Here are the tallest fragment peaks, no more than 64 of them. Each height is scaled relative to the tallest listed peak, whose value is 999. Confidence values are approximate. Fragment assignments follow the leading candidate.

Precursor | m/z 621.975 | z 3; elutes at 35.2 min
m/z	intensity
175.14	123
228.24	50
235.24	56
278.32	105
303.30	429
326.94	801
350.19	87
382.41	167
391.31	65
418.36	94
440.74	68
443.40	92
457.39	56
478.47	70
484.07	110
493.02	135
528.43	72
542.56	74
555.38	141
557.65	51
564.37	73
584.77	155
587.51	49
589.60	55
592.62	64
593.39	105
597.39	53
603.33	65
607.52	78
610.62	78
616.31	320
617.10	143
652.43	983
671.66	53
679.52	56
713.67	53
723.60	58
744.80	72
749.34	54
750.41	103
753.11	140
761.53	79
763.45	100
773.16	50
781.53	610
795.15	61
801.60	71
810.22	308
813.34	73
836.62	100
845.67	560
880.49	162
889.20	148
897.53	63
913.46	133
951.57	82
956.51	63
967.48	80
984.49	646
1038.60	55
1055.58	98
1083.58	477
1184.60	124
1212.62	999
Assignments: y1 or b2 = 175.14; b3-H2O = 228.24; y4++ = 278.32; y2 = 303.30; y5++ = 326.94; y6++ = 391.31; y3 = 418.36; y7++ = 440.74; b8++ = 457.39; b9++ = 493.02; b10++ = 542.56; y4 = 555.38; y10++ = 593.39; precursor-H2O+++ = 616.31; y5 = 652.43; y11++ = 671.66; b7 = 750.41; y12++ = 753.11; y6-H2O = 763.45; y6 or b14++ = 781.53; y13++ = 810.22; b15-H2O++ or y14-H2O++ = 836.62; y14++ or b15++ = 845.67; y7 = 880.49; y15++ = 889.20; b8 = 913.46; y8 = 951.57; b9-NH3 = 967.48; b9 = 984.49; b10 = 1083.58; b11 = 1212.62
Candidate peptides:
- SSANYRAYAVEPHDKR 99%
PTMs: none | Molecular formula: C80H122N26O26 | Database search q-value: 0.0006 | Protein: Troponin I, cardiac muscle (TNNI3, A0ABM5EI20) | Protein positions: 56-71 | Precursor neutral mass: 1862.903 Da

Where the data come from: The sample was obtained from Pogona vitticeps. The protease used was trypsin. The mass spectrometer was Orbitrap Fusion Lumos. Expect fragment mass errors of up to 0.5 m/z.